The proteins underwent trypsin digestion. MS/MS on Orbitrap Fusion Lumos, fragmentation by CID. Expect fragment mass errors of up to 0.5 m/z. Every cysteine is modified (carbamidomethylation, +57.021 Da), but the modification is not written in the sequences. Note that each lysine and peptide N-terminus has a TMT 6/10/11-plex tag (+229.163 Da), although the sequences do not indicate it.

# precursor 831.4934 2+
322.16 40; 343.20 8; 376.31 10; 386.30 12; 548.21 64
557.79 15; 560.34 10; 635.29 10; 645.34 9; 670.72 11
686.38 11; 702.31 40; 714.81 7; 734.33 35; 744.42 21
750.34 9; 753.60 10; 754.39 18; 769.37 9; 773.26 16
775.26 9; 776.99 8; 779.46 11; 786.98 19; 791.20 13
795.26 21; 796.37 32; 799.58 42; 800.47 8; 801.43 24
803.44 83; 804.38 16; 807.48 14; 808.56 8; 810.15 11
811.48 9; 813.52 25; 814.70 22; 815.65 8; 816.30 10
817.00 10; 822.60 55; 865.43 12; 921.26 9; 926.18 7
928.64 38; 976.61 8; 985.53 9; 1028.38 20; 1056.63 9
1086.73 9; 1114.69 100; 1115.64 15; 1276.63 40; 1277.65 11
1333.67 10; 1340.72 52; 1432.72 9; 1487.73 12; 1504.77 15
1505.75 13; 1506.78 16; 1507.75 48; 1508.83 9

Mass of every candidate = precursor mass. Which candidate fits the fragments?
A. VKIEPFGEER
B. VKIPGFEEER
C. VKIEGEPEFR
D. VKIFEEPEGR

C: VKIEGEPEFR.

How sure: near certain, 99%
Peaks accounted for: 322.16 = y2 | 548.21 = y4 | 734.33 = y6 | 1333.67 = y9 | 686.38 = b2 | 799.58 = b3 | 928.64 = b4 | 985.53 = b5 | 1114.69 = b6 | 557.79 = b6 2+ | 1340.72 = b8 | 1487.73 = b9 | 744.42 = b9 2+ | 822.60 = precursor-H2O 2+ | 800.47 = b3 isotope | 1115.64 = b6 isotope